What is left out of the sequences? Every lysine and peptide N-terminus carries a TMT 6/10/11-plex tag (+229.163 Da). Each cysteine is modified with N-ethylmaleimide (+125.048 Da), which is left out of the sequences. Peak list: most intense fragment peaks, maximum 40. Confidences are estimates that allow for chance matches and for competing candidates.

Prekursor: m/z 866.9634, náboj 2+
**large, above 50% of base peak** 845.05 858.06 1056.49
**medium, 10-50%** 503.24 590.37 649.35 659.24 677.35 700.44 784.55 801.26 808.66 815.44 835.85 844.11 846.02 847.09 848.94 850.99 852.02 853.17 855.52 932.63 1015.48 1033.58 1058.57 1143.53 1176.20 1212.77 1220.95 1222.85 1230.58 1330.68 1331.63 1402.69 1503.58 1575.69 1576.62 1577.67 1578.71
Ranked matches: {"TATSSPASTPLSPMR": "99%"}
Modified residues: only the fixed ones; Elemental formula: C70[13C]4H126N19[15N]O25S; Theoretical neutral mass: 1731.9028 Da; Backbone bonds with an ion: 8 of 14; Organism: Mus musculus; Observed mass: 1731.912 Da; Stretches of unproven order: P6-S8, P10-S12, P13-R15
What each peak is: 700.44 = y6+, 801.26 = y7+ +T, 1056.49 = y10+ +PAS, 1143.53 = y11+ +S, 1230.58 = y12+ +S, 1331.63 = y13+ +T, 1402.69 = y14+ +A, 503.24 = b3+ +TAT, 590.37 = b4+ +S, 677.35 = b5+ +S, 1033.58 = b9+, 1330.68 = b12+ +PLS, 659.24 = b5-H2O+, 1015.48 = b9-H2O+, 649.35 = a5+, 858.06 = precursor-H2O++

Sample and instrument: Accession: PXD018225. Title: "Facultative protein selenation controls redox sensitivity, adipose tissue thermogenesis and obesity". The sample was prepared from Mus musculus. Proteolysis was carried out with trypsin. The instrument was LTQ Orbitrap Velos, and the fragmentation method was CID. The fragment scans are low resolution (about ±0.5 m/z).